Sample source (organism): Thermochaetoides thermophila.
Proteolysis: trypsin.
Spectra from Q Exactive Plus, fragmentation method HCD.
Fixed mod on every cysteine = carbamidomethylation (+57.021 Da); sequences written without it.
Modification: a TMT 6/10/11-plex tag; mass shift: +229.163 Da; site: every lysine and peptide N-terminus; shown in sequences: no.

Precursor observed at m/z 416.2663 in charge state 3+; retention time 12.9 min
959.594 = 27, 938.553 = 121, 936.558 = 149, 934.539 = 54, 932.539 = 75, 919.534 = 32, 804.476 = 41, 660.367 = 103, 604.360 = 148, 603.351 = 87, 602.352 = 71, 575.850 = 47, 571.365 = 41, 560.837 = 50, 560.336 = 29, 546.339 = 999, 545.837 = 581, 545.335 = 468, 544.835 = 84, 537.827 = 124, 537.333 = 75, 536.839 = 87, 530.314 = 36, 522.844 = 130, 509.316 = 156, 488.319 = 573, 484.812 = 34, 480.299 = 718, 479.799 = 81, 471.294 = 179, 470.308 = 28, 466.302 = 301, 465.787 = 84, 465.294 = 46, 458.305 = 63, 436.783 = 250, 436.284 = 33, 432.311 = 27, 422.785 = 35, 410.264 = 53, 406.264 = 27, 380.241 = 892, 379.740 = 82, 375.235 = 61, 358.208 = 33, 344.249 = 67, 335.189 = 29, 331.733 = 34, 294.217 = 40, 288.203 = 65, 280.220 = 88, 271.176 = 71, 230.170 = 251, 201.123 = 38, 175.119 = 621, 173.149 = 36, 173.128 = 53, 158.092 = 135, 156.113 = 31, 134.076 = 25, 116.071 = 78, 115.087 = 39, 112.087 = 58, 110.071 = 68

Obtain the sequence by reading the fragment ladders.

In neutral form, the 3+ precursor at m/z 416.2663 has a mass of 1245.777 Da.

y ladder as read from the C-terminus, with water plus a proton (19.018) as the base:
y1 175.119: +156.101 = R
y2 288.203: +113.084 = L/I
y3 375.235: +87.032 = S
y4 488.319: +113.084 = L/I
y5 603.351: +115.032 = D
y6 660.367: +57.016 = G
What is left from the last y ion to MH+: 586.42 = K(+229.16) with the terminal +229.16

The match is KGDLSIR (calculated mass 1245.781 Da). These steps cannot tell L from I.

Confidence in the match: secure
Annotation:
| m/z | ion |
|---|---|
| 175.119 | y1 |
| 288.203 | y2 |
| 375.235 | y3 |
| 488.319 | y4 |
| 603.351 | y5 |
| 660.367 | y6 |
| 294.217 | b1++ |
| 380.241 | b3++ |
| 436.783 | b4++ |
| 959.594 | b5 |
| 480.299 | b5++ |
| 536.839 | b6++ |
| 158.092 | y1-NH3 |
| 271.176 | y2-NH3 |
| 358.208 | y3-NH3 |
| 470.308 | y4-H2O |
| 471.294 | y4-NH3 |
| 410.264 | precursor-H2O+++ |
| 173.128 | int LS-CO |
| 201.123 | int LS |
| 112.087 | imm. R-NH3 |
| 230.170 | tag ion |